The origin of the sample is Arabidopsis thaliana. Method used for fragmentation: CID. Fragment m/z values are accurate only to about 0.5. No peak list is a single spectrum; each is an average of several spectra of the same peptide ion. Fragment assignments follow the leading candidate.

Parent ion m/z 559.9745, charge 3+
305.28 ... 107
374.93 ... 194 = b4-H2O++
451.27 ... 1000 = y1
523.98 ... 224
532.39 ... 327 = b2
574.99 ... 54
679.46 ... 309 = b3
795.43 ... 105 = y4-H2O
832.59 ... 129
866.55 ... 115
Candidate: [iTRAQ8plex]-NLFSVSDC[Carbamidomethyl]K[iTRAQ8plex]
P(correct): 0.90
Lower-ranked matches: none close
Calculated mass: 1676.9017 Da | Backbone bonds with an ion: 3 of 8 | Organism: Arabidopsis thaliana